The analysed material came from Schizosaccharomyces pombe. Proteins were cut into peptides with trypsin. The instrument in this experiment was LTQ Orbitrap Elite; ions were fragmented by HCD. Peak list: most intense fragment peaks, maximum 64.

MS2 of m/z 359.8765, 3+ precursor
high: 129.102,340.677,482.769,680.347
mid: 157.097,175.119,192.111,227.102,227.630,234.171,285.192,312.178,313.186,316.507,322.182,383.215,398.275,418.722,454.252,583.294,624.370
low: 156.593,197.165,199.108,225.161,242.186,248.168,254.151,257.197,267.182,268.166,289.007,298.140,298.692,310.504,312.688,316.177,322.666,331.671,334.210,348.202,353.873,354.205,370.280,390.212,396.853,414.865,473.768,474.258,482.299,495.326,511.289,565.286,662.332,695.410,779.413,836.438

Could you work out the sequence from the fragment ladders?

A neutral mass of 1076.608 Da follows from the precursor at m/z 359.8765 with charge 3+.

Beginning at water plus a proton (19.018), read the y ions from the C-terminus:
y1 175.119: +156.101 = R
y2 312.178: +137.059 = H
y3 383.215: +71.037 = A
y4 454.252: +71.037 = A
y5 583.294: +129.042 = E
y6 680.347: +97.053 = P
y7 779.413: +99.066 = V
y8 836.438: +57.025 = G
From the final y ion to the full peptide (MH+): 241.18 = a gap, perhaps K + L/I

b series, read from the N-terminus, beginning at a proton (1.007):
b2 242.186: +241.179 = a gap, perhaps K + L/I
b(n) 398.275: +156.089 = a gap, perhaps R, or G + V
b(n) 495.326: +97.051 = P
b(n) 624.370: +129.044 = E
b(n) 695.410: +71.040 = A
Gap from the last b ion to MH+ - H2O: 364.19 = an unresolved gap

That gives (241.179 Da)GVPEAAHR; these steps do not settle the rest.

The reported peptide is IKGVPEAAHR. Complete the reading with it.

241.179 = IK (calculated 241.179)
Its calculated mass is 1076.609 Da, and the precursor gives 1076.608.

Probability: 99%
Identified fragments:
340.677: y6++
129.102: int(GV-CO)
482.769: y9++
680.347: y6+
454.252: y4+
383.215: y3+
322.182: y9+++
418.722: y8++
583.294: y5+
312.178: y2+
227.630: y4++
285.192: int(KGV)
175.119: y1+
398.275: b4+
624.370: b6+
157.097: int(GV)
192.111: y3++
227.102: int(PE)
331.671: y6-H2O++
242.186: b2+
474.258: y9-NH3++
156.593: y2++
354.205: parent-NH3+++
199.108: int(PE-CO)
836.438: y8+
495.326: b5+
695.410: b7+
312.688: b6++
565.286: y5-H2O+
353.873: parent-H2O+++
370.280: a4+
248.168: b5++
473.768: y9-H2O++
662.332: y6-H2O+
225.161: b2-NH3+
390.212: y7++
298.140: int(PEA)
254.151: int(GVP)
779.413: y7+